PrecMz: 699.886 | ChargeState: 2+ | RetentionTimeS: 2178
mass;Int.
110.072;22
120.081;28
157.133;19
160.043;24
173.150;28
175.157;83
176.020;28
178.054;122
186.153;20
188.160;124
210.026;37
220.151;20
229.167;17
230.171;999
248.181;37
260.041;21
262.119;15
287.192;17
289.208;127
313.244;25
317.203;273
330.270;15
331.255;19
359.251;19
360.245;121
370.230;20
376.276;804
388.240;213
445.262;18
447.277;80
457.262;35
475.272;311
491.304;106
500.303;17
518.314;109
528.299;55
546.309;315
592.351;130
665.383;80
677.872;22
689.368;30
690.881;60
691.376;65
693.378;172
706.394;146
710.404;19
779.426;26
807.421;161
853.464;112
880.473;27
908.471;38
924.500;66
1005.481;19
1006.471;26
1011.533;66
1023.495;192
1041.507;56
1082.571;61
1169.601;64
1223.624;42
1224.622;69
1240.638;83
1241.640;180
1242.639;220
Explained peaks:
* 120.081 = F immonium
* 230.171 = cleaved tag
* 262.119 = internal FN
* 289.208 = a1+
* 317.203 = b1+
* 359.251 = y1-NH3+
* 360.245 = a2+
* 370.230 = b2-H2O+
* 376.276 = y1+
* 388.240 = b2+
* 447.277 = a3+
* 457.262 = b3-H2O+
* 475.272 = b3+
* 491.304 = y2+
* 518.314 = a4+
* 528.299 = b4-H2O+
* 546.309 = b4+
* 592.351 = y3+
* 665.383 = a5+
* 689.368 = y4-NH3+
* 690.881 = precursor-H2O++
* 691.376 = precursor-NH3++
* 693.378 = b5+
* 706.394 = y4+
* 779.426 = a6+
* 807.421 = b6+
* 853.464 = y5+
* 880.473 = a7+
* 908.471 = b7+
* 924.500 = y6+
* 1005.481 = b8-H2O+
* 1006.471 = b8-NH3+
* 1011.533 = y7+
* 1023.495 = b8+
* 1082.571 = y8+
First choice: [TMT6plex]-SASAFNTDK[TMT6plex] (prob. 0.99)
Molecular formula: C55[13C]8H101N13[15N]2O20; Explained intensity: 78%; Bonds covered: 8 of 8; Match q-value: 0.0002

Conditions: Digestion: trypsin.